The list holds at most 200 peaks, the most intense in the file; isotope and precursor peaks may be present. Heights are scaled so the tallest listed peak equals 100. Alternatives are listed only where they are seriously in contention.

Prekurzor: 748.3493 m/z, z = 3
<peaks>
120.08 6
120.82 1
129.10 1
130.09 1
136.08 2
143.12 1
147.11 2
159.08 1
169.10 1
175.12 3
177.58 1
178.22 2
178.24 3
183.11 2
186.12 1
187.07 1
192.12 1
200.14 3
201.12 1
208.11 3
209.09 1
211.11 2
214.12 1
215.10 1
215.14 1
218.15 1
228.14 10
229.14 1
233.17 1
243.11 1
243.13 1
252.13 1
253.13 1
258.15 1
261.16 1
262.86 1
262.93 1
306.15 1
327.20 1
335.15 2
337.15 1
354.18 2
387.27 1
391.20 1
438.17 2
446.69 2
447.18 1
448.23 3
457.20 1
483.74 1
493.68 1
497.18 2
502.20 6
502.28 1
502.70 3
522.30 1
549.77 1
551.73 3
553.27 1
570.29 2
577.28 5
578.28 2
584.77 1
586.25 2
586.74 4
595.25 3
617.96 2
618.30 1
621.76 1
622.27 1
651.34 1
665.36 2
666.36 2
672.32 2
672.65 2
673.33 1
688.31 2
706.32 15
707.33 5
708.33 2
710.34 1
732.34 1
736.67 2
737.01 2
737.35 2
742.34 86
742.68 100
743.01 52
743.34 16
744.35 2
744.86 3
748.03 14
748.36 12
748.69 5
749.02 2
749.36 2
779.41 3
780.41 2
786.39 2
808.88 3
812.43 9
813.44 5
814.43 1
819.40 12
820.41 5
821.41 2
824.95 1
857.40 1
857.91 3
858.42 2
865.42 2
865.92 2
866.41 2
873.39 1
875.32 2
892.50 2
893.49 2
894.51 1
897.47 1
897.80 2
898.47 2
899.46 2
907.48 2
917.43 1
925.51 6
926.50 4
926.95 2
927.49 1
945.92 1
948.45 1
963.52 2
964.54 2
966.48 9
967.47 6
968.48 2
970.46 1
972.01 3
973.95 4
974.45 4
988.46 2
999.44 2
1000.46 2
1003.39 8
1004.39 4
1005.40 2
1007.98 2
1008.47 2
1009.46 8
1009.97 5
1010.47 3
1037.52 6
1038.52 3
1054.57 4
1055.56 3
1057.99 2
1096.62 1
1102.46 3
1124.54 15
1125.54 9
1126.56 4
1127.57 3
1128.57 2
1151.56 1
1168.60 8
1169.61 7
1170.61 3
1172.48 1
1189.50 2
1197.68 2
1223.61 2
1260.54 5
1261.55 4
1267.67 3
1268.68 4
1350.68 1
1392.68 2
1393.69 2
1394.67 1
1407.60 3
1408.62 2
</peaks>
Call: QPAGC[+57.0215]LENQVSAFLEEIC[+57.0215]R with a sodium ion in place of a proton (+21.982 Da) (unlocalised)
Est. probability: 0.90
Precursor neutral mass: 2242.026 Da
Annotated peaks: y1 (175.12), y2 (335.15), y3 (448.23), y4 (577.28), y5 (706.32), y6 (819.40), y7 (966.48), y7^2 (483.74), y8 (1037.52), y9 (1124.54), y10 (1223.61), y13^2 (808.88), y14^2 (865.42), y16^2 (973.95), y17^2 (1009.46), y18^2 (1057.99), b4 (354.18), y5-H2O (688.31), y7-H2O (948.45), y17-H2O^2 (1000.46), b2-H2O (208.11), b2-NH3 (209.09), b4-NH3 (337.15), b5-NH3 (497.18), b8-NH3 (875.32), b9-NH3 (1003.39), b10-NH3 (1102.46), b11-NH3 (1189.50), b12-NH3 (1260.54), b13-NH3 (1407.60), prec-H2O^3 (742.34), SA internal (159.08), PA internal (169.10), QV-CO internal (200.14), LE-CO internal (215.14), QV internal (228.14), NQ internal (243.11), LE internal (243.13), VSA internal (258.15), SAF internal (306.15), immonium F (120.08), QV internal 13C (229.14), y4 13C (578.28), y5 13C (707.33), y5 13C2 (708.33), prec-H2O^3 13C (742.68), prec-H2O^3 13C2 (743.01), prec-H2O^3 13C3 (743.34), y6 13C (820.41), y6 13C2 (821.41), y14^2 13C (865.92), y14^2 13C2 (866.41), y7 13C (967.47), y7 13C2 (968.48), y16^2 13C (974.45), b9-NH3 13C (1004.39), b9-NH3 13C2 (1005.40), y17^2 13C (1009.97), y17^2 13C2 (1010.47), y8 13C (1038.52), y9 13C (1125.54), b12-NH3 13C (1261.55)

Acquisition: Digestion was done with trypsin. The instrument in this experiment was Orbitrap Fusion Lumos; ions were fragmented by HCD.